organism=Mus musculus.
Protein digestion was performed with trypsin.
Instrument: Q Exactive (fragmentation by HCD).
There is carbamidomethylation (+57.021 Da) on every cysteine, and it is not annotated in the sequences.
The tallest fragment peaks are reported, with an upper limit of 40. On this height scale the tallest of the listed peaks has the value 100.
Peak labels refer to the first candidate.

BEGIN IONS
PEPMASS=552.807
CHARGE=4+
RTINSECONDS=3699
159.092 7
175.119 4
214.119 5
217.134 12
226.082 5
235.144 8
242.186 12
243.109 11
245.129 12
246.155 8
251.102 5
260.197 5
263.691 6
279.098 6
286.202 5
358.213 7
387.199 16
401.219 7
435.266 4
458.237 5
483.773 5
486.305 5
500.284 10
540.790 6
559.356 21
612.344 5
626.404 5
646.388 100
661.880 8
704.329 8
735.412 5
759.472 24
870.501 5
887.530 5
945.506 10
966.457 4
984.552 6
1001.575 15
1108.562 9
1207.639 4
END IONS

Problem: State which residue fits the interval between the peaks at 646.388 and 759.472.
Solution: They sit 113.084 apart, and that matches leucine or isoleucine (L/I) (residue mass 113.084).

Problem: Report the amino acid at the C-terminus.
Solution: Lysine (K).

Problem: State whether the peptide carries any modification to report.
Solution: Yes, it is modified: a diglycine remnant of ubiquitin on K17.

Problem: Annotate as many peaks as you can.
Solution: {"y2+ +LK": 260.20, "y4+ +GK(gg)": 559.36, "y5+ +S": 646.39, "y6+ +I": 759.47, "y7+ +Q": 887.53, "y8+ +N": 1001.58, "b2+ +LK": 242.19, "b4+ +PF": 486.31, "b9+": 945.51, "b10+ +Y": 1108.56, "b11+ +V": 1207.64, "y7-NH3+": 870.50, "y7-H2O++": 435.27, "y8-NH3+": 984.55, "b4-NH3++": 235.14, "int VN": 214.12, "int PF-CO": 217.13, "int NQ": 243.11, "int PF": 245.13, "int DY-CO": 251.10, "int DY": 279.10, "int PFL": 358.21, "int SGK(gg)": 387.20, "int ISGK(gg)": 500.28}

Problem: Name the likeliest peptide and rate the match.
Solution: LKPFLGSSDYVNQISGK(gg)LK (0.99)

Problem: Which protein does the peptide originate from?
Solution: Oxysterol-binding protein-related protein 8 (Osbpl8, B9EJ86), residues 608 to 626.

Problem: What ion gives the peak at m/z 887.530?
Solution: m/z 887.530 is identified as y7+, representing the last 7 residues (QISGKLK), charge 1+.

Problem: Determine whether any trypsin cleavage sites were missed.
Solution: None present.